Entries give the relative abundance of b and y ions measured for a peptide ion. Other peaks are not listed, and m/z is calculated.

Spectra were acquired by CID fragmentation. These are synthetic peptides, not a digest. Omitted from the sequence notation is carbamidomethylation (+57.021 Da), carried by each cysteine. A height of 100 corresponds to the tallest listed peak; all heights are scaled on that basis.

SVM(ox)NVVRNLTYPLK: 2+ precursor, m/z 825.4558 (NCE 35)
260.1969 (5)[y2] 334.1431 (1)[b3] 357.2496 (74)[y3] 448.1860 (3)[b4] 502.7980 (4)[y8++]
515.2791 (5)[b9++] 520.3130 (19)[y4] 547.2545 (4)[b5] 552.3322 (6)[y9++] 621.3607 (13)[y5]
646.3229 (4)[b6] 647.3347 (8)[b11++] 658.8879 (8)[y11++] 695.8610 (14)[b12++] 732.4056 (22)[y12++]
734.4447 (25)[y6] 752.4030 (14)[b13++] 802.4240 (41)[b7] 848.4876 (30)[y7] 916.4669 (9)[b8]
1004.5887 (11)[y8] 1029.5510 (13)[b9] 1103.6571 (11)[y9] 1130.5986 (28)[b10] 1202.7256 (6)[y10]
1293.6620 (100)[b11] 1316.7686 (3)[y11] 1390.7147 (4)[b12] 1463.8040 (1)[y12] 1503.7988 (10)[b13]

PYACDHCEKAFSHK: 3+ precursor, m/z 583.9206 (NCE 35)
186.1055 (1)[y3++] 259.6397 (1)[y4++] 261.1234 (15)[b2] 284.1717 (1)[y2] 295.1583 (1)[y5++]
332.1605 (6)[b3] 359.2057 (1)[y6++] 371.2037 (2)[y3] 372.6421 (1)[b6++] 452.6575 (3)[b7++]
492.1911 (2)[b4] 503.7424 (6)[y8++] 517.1788 (5)[b8++] 518.2722 (5)[y4] 572.2719 (66)[y9++]
581.2263 (1)[b9++] 589.3093 (3)[y5] 607.2181 (22)[b5] 616.7448 (3)[b10++] 629.7853 (5)[y10++]
690.2790 (2)[b11++] 709.8006 (17)[y11++] 717.4042 (4)[y6] 733.7950 (3)[b12++] 744.2770 (8)[b6]
745.3192 (100)[y12++] 802.3245 (52)[b13++] 826.8508 (40)[y13++] 846.4468 (3)[y7] 904.3076 (1)[b7]
1006.4775 (2)[y8] 1033.3502 (3)[b8] 1143.5364 (1)[y9] 1161.4452 (1)[b9] 1232.4823 (1)[b10]
1258.5634 (1)[y10] 1379.5507 (1)[b11] 1466.5828 (1)[b12]

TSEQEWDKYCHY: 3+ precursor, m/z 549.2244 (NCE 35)
182.0812 (2)[y1] 189.0870 (11)[b2] 240.0890 (1)[y3++] 318.1296 (1)[b3] 319.1401 (1)[y2]
321.6207 (1)[y4++] 385.6682 (6)[y5++] 443.1816 (5)[y6++] 446.1881 (1)[b4] 479.1707 (3)[y3]
502.7196 (1)[b8++] 536.2213 (14)[y7++] 575.2308 (2)[b5] 584.2513 (1)[b9++] 600.7426 (11)[y8++]
642.2341 (4)[y4] 664.2666 (1)[b10++] 664.7719 (32)[y9++] 729.2932 (100)[y10++] 732.7961 (6)[b11++]
761.3101 (1)[b6] 770.3290 (2)[y5] 772.8091 (32)[y11++] 876.3370 (2)[b7] 885.3560 (1)[y6]
1004.4319 (1)[b8] 1071.4353 (1)[y7] 1167.4952 (1)[b9] 1200.4779 (1)[y8] 1328.5365 (1)[y9]

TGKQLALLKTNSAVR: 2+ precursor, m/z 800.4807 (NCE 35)
274.1874 (2)[y2] 287.1714 (3)[b3] 345.2245 (2)[y3] 413.2633 (1)[b8++] 415.2299 (15)[b4]
432.2565 (5)[y4] 501.3087 (1)[y9++] 528.3140 (17)[b5] 536.8273 (3)[y10++] 546.2994 (18)[y5]
593.3693 (4)[y11++] 599.3511 (22)[b6] 628.3721 (3)[b12++] 647.3471 (83)[y6] 657.3986 (19)[y12++]
663.8906 (1)[b13++] 712.4352 (39)[b7] 713.4248 (11)[b14++] 721.4461 (29)[y13++] 749.9568 (11)[y14++]
775.4421 (96)[y7] 825.5193 (51)[b8] 888.5261 (90)[y8] 953.6143 (21)[b9] 1001.6102 (91)[y9]
1054.6619 (9)[b10] 1072.6473 (100)[y10] 1168.7048 (7)[b11] 1185.7313 (51)[y11] 1255.7368 (1)[b12]
1313.7899 (19)[y12] 1326.7739 (2)[b13] 1425.8424 (12)[b14]

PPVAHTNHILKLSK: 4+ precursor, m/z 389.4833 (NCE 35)
117.5761 (1)[y2++] 147.1128 (15)[y1] 159.1128 (4)[y4+++] 174.1181 (3)[y3++] 195.1128 (2)[b2]
234.1448 (7)[y2] 234.5022 (7)[y6+++] 238.1656 (5)[y4++] 251.6423 (16)[b5++] 280.1885 (3)[y7+++]
285.4804 (8)[b8+++] 294.7076 (11)[y5++] 302.1661 (6)[b6++] 318.2028 (11)[y8+++] 323.1751 (16)[b9+++]
347.2289 (25)[y3] 351.2496 (31)[y6++] 359.1876 (6)[b7++] 360.8698 (31)[b10+++] 365.2183 (27)[b4]
403.5681 (4)[b11+++] 419.7791 (8)[y7++] 421.2507 (3)[y11+++] 427.7170 (53)[b8++] 441.2628 (13)[b12+++]
454.2735 (12)[y12+++] 470.2735 (65)[b13+++] 475.3239 (52)[y4] 476.8005 (70)[y8++] 484.2591 (33)[b9++]
486.6244 (100)[y13+++] 502.2773 (11)[b5] 527.3244 (36)[y9++] 540.8011 (7)[b10++] 588.4079 (28)[y5]
595.8538 (4)[y10++] 603.3250 (4)[b6] 604.8486 (6)[b11++] 631.3724 (18)[y11++] 661.3906 (1)[b12++]
701.4920 (3)[y6] 717.3679 (1)[b7] 729.4330 (1)[y13++] 838.5509 (1)[y7] 854.4268 (1)[b8]
967.5108 (1)[b9]

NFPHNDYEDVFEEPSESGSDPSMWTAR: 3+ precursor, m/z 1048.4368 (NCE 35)
347.2037 (8)[y3] 359.1714 (1)[b3] 363.1537 (1)[b6++] 376.1814 (1)[y6++] 424.7078 (3)[y7++]
482.2213 (1)[y8++] 496.2303 (1)[b4] 509.2067 (4)[b8++] 533.2831 (11)[y4] 554.2480 (2)[y10++]
566.7202 (2)[b9++] 597.7640 (2)[y11++] 610.2732 (2)[b5] 616.2543 (5)[b10++] 662.2853 (5)[y12++]
664.3235 (6)[y5] 689.7886 (5)[b11++] 705.8013 (2)[y13++] 725.3002 (5)[b6] 751.3556 (4)[y6]
754.3099 (100)[b12++] 754.3278 (100)[y14++] 818.8312 (41)[b13++] 818.8490 (41)[y15++] 848.4083 (95)[y7]
867.3575 (7)[b14++] 883.3703 (20)[y16++] 888.3635 (9)[b7] 910.8735 (7)[b15++] 956.9045 (26)[y17++]
963.4353 (28)[y8] 975.3948 (30)[b16++] 1006.4387 (20)[y18++] 1017.4061 (27)[b8] 1018.9109 (33)[b17++]
1050.4673 (2)[y9] 1090.9376 (13)[b19++] 1107.4888 (40)[y10] 1128.4735 (5)[y20++] 1132.4330 (11)[b9]
1148.4510 (48)[b20++] 1194.5208 (49)[y11] 1196.9774 (5)[b21++] 1210.0051 (5)[y21++] 1231.5015 (52)[b10]
1240.4935 (6)[b22++] 1267.5187 (2)[y22++] 1306.0137 (13)[b23++] 1323.5634 (9)[y12] 1324.5402 (6)[y23++]
1378.5698 (19)[b11] 1399.0533 (25)[b24++] 1410.5955 (9)[y13] 1441.5959 (11)[y25++] 1449.5773 (11)[b25++]
1507.6124 (83)[b12] 1507.6482 (83)[y14] 1515.1301 (2)[y26++] 1636.6550 (77)[b13] 1636.6908 (77)[y15]
1733.7078 (2)[b14] 1765.7334 (3)[y16] 1820.7399 (1)[b15] 1912.8018 (1)[y17] 1949.7825 (2)[b16]

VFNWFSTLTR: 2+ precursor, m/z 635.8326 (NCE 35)
247.1441 (15)[b2] 276.1666 (11)[y2] 289.1689 (1)[y5++] 361.1870 (20)[b3] 389.2507 (10)[y3]
455.7427 (1)[y7++] 490.2984 (18)[y4] 512.7642 (22)[y8++] 547.2664 (33)[b4] 577.3304 (65)[y5]
586.2984 (10)[y9++] 694.3348 (26)[b5] 724.3988 (100)[y6] 781.3668 (6)[b6] 882.4145 (2)[b7]
910.4781 (44)[y7] 995.4985 (6)[b8] 1024.5210 (80)[y8] 1096.5463 (4)[b9] 1171.5895 (3)[y9]

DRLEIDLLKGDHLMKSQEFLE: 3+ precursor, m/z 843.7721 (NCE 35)
261.1445 (4)[y2] 272.1353 (2)[b2] 314.1767 (1)[b5++] 385.2194 (2)[b3] 408.2129 (3)[y3]
428.2322 (2)[b7++] 484.7742 (3)[b8++] 506.2444 (1)[y8++] 514.2620 (10)[b4] 537.2555 (2)[y4]
577.3324 (9)[b10++] 627.3461 (12)[b5] 631.3159 (19)[y10++] 634.8459 (38)[b11++] 665.3141 (10)[y5]
688.8294 (6)[y11++] 703.3754 (41)[b12++] 717.3401 (15)[y12++] 742.3730 (72)[b6] 752.3461 (23)[y6]
759.9174 (71)[b13++] 781.3876 (14)[y13++] 825.4376 (100)[b14++] 855.4570 (21)[b7] 880.4411 (20)[y7]
889.4851 (57)[b15++] 894.4717 (29)[y15++] 933.0011 (8)[b16++] 968.5411 (39)[b8] 997.0304 (13)[b17++]
1008.5272 (15)[y17++] 1011.4816 (23)[y8] 1061.5516 (40)[b18++] 1096.6361 (20)[b9] 1124.5657 (12)[y9]
1129.5905 (8)[y19++] 1135.0859 (36)[b19++] 1153.6576 (3)[b10] 1191.6279 (14)[b20++] 1207.6410 (1)[y20++]
1261.6245 (13)[y10] 1268.6844 (17)[b11] 1376.6515 (2)[y11] 1405.7434 (1)[b12] 1433.6730 (5)[y12]
1518.8275 (1)[b13] 1561.7679 (1)[y13] 1649.8679 (1)[b14] 1777.9629 (1)[b15]